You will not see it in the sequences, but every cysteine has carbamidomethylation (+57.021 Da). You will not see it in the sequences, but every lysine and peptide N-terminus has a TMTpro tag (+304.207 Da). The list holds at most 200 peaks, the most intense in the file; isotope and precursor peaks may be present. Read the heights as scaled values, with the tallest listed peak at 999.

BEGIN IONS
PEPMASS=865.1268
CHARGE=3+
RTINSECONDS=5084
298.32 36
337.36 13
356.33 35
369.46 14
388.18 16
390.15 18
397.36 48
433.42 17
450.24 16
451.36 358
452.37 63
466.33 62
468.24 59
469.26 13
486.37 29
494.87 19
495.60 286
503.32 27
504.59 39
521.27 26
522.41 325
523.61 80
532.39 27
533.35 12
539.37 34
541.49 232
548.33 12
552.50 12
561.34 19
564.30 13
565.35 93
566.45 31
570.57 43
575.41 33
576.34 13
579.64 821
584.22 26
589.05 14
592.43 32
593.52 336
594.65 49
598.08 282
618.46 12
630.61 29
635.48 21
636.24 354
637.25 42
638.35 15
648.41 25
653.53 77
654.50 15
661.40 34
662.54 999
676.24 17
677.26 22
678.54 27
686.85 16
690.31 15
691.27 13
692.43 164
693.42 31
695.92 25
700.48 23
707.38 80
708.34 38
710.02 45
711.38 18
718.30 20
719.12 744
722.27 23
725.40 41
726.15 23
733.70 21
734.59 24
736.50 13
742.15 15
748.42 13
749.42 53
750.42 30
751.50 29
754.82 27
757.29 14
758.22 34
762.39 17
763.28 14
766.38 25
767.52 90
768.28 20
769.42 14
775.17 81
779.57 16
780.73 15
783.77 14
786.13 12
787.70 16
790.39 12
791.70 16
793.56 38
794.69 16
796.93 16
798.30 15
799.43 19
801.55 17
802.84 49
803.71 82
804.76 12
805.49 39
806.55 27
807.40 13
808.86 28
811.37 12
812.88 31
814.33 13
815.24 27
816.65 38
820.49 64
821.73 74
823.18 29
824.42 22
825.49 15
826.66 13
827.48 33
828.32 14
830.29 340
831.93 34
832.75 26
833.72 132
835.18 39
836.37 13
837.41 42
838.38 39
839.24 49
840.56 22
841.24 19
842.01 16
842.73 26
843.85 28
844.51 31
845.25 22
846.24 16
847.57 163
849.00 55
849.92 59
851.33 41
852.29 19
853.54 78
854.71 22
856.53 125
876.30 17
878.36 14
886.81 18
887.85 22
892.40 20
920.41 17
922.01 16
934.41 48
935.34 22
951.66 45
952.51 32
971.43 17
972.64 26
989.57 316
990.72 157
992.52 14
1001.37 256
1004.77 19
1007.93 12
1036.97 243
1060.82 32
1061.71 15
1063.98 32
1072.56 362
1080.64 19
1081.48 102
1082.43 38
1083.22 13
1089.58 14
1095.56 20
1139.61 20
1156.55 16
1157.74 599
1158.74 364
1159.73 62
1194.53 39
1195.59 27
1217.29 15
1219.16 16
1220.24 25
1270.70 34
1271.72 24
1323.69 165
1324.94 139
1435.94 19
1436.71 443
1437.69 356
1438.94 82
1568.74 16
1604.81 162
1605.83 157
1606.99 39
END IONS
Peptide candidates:
  QQDEEM[Oxidation]LELPAPAEVAAK - 99%
Elemental formula: C100[13C]14H187N23[15N]4O38S | Calculated monoisotopic mass: 2592.3602 Da | Precursor error: -0.6 ppm | Explained intensity: 64% | Bond coverage: 12 of 17 | From protein: DNA mismatch repair protein Mlh1 (MLH1, P40692) | Residues: 426-443 | Protein's organism: Homo sapiens | Precursor neutral mass: 2592.359 Da
What each peak is:
ion	m/z
b8^2+	662.54
y9^2+	579.64
b9^2+	719.12
y9	1157.74
b9	1436.71
y9 iso1	1158.74
y1	451.36
b9 iso1	1437.69
y10^2+	636.24
y13^2+	830.29
y3	593.52
y2	522.41
y7	989.57
y7^2+	495.60
b7^2+	598.08
b15^2+	1001.37
b16^2+	1036.97
b6^2+	541.49
b8	1323.69
y4	692.43
b11	1604.81
b11 iso1	1605.83
y7 iso1	990.72
b6	1081.48
b10^2+	767.52
y1 iso1	452.37
y3 iso1	594.65
b5	934.41
b4	805.49
b7	1194.53
b6 iso1	1082.43
y10	1270.70
y3-H2O	575.41
y4 iso1	693.42
b7 iso1	1195.59
y7-NH3	972.64
a3	648.41
y10 iso1	1271.72
y11^2+	700.48
b5 iso1	935.34
y3-H2O iso1	576.34

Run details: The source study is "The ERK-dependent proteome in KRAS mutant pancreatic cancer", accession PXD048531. The biological source of the sample is Homo sapiens. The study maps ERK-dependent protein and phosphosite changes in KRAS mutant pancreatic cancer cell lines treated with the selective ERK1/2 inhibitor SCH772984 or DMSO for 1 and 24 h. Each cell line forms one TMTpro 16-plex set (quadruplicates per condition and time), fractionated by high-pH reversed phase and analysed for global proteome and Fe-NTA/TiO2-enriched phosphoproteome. Conditions of this sample: material: cultured cells; health: pancreatic ductal adenocarcinoma (KRAS mutant); extract: total peptides (global proteome); multiplexed conditions: SCH772984 1 uM vs vehicle (DMSO), 1 h and 24 h; fraction: 8. Digestion: trypsin. The peptide ions were fragmented by CID; the mass spectrometer was Orbitrap Fusion Lumos. Fragment masses are of low resolution, good to about 0.5 m/z.